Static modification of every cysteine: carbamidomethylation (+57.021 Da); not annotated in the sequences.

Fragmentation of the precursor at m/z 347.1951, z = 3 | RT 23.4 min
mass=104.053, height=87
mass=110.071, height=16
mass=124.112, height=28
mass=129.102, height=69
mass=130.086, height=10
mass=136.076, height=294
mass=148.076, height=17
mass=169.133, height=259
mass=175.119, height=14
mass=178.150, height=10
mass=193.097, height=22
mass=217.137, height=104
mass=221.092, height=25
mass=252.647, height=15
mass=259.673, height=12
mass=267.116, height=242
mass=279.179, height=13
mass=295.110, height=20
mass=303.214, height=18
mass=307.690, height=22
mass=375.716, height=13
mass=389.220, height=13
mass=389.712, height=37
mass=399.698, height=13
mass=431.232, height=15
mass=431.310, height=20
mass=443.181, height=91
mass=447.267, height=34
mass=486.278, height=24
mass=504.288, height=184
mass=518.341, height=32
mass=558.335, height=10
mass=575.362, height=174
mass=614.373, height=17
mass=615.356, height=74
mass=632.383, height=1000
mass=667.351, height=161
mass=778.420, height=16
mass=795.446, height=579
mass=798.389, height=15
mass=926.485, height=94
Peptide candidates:
1. LMYGGSKRK, probability 0.99
PTMs: none
Chemical formula: C45H78N14O12S
Calculated monoisotopic mass: 1038.5644 Da
Mass error: -0.9 ppm
Bond coverage: 7 of 8
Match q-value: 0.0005
Protein: Src-like-adapter (SLA, Q13239)
Position in protein: 256-264
Protein's organism: Homo sapiens
Precursor neutral mass: 1038.563 Da
Order not shown by the fragments: R8-K9
Identified fragments: 104.053 imm. M; 129.102 y1-H2O; 130.086 y1-NH3; 136.076 imm. Y; 193.097 YG-CO internal; 217.137 a2; 221.092 YG internal; 259.673 y4²⁺; 267.116 MY-CO internal; 279.179 y5-H2O²⁺; 295.110 MY internal; 303.214 y2; 307.690 y6-H2O²⁺; 389.220 y7-H2O²⁺; 389.712 y7-NH3²⁺; 431.310 y3; 518.341 y4; 558.335 y5-NH3; 575.362 y5; 614.373 y6-H2O; 615.356 y6-NH3; 632.383 y6; 778.420 y7-NH3; 795.446 y7; 926.485 y8

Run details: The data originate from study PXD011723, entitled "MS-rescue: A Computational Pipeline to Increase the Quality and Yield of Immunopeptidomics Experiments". The sample was prepared from Homo sapiens. The peptides under study were measured in the absence of a protease digestion step. Instrument used: Orbitrap Fusion Lumos.